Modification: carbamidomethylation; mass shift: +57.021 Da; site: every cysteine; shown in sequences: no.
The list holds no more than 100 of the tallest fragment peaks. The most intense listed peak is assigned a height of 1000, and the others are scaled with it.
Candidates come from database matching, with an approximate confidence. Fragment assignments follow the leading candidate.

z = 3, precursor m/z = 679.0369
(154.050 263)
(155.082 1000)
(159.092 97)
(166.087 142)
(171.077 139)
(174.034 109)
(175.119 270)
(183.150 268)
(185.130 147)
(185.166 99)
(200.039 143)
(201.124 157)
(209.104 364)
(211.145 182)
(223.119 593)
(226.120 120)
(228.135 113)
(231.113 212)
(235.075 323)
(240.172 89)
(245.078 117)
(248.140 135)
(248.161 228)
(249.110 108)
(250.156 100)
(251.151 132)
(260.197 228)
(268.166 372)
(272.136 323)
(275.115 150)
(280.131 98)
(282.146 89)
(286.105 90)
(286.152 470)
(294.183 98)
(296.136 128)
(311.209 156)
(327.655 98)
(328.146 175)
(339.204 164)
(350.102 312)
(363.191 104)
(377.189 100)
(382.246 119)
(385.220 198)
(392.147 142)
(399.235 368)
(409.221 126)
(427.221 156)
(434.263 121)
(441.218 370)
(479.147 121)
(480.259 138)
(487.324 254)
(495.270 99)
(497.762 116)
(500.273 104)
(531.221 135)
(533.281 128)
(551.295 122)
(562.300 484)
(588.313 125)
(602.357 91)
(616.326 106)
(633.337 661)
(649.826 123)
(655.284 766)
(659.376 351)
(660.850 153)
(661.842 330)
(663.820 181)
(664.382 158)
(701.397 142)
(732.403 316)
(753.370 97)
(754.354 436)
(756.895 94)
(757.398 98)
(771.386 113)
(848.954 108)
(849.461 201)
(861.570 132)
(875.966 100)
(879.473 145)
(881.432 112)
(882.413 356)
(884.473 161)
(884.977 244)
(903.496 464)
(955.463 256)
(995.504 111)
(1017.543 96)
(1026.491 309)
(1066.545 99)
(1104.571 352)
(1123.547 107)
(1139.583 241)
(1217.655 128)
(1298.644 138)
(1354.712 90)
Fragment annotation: y2 (260.197), y4 (487.324), y5 (602.357), y6 (659.376), y8 (903.496), y9 (1017.543), y10 (1104.571), y11 (1217.655), y12 (1354.712), y14^2 (756.895), y16^2 (848.954), y17^2 (884.473), b2 (155.082), b3 (268.166), b4 (339.204), y17-NH3^2 (875.966), b3-H2O (250.156), a3 (240.172), a4 (311.209), int(SAH) (296.136), int(LSAH) (409.221), int(PFGN(deam)N) (531.221), y14^2 isotope (757.398), y16^2 isotope (849.461), y17^2 isotope (884.977)
Sequence: GPLAALSAHLSNPFGN(deam)NILK, probable
PTMs: deamidation on N16
Molecular formula: C92H147N25O27
Share of listed intensity explained: 26%
Bonds covered: 13 of 19
Protein: Chlorophyll a-b binding protein, chloroplastic (LhcI-3, Q75VY8)
Residues: 210-229
Species: Chlamydomonas reinhardtii
Precursor neutral mass: 2034.089 Da
Stretches of unproven order: G1-P2, A5-L6, S7-A8, P13-F14, N17-I18, L19-K20

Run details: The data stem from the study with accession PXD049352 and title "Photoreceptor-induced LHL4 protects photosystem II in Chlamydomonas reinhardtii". Sample origin: Chlamydomonas reinhardtii. The study examines how the LHC-like protein LHL4, induced by UV-B and blue light photoreceptor signalling in Chlamydomonas reinhardtii, protects photosystem II under light stress. Crosslinking mass spectrometry was applied to LHL4-containing blue native gel bands from thylakoids to map its interaction with monomeric photosystem II core complexes. The enzyme used for digestion was trypsin. MS instrument: Orbitrap Exploris 480.